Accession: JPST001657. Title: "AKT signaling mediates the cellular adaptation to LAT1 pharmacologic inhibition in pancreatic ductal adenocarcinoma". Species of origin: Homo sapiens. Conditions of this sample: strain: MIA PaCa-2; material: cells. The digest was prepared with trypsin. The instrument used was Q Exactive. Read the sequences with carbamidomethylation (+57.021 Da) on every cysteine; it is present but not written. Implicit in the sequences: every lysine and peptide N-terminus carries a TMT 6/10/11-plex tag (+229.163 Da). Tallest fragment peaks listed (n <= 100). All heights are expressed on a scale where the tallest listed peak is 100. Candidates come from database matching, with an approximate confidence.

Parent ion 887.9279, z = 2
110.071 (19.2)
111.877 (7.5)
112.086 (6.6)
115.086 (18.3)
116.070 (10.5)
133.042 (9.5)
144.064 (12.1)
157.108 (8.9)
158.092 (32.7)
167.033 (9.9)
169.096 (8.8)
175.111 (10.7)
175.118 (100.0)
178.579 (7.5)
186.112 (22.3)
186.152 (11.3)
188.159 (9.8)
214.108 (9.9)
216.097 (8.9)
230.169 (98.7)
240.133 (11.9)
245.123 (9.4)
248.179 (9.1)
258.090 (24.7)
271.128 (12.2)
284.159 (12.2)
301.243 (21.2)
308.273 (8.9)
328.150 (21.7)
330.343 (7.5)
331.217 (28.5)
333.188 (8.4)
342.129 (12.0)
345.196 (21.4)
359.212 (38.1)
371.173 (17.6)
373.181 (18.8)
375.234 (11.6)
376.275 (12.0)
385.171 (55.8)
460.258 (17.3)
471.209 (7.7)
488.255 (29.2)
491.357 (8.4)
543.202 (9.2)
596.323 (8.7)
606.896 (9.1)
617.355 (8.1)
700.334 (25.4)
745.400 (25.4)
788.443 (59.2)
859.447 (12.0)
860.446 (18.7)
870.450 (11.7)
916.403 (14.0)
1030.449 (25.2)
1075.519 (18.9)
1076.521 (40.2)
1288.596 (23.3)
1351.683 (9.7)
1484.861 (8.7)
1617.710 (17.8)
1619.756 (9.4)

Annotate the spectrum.
112.086 = imm(R-NH3), 133.042 = imm(C(cam)), 157.108 = y1-H2O, 158.092 = y1-NH3, 175.118 = y1, 230.169 = whole tag, 245.123 = y2-NH3, 331.217 = a1, 342.129 = int. EPD, 359.212 = b1, 371.173 = int. PCL, 375.234 = y3, 460.258 = a2, 488.255 = b2, 543.202 = int. PDSEN, 700.334 = b4, 745.400 = y6, 859.447 = y7, 916.403 = b6, 1030.449 = b7, 1075.519 = y9

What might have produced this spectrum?
EEPDSENPCLISR (very strong)

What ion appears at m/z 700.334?
m/z 700.334 is assigned as b4, that is, the first 4 residues (EEPD), charge 1+.

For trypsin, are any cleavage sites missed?
Zero missed sites.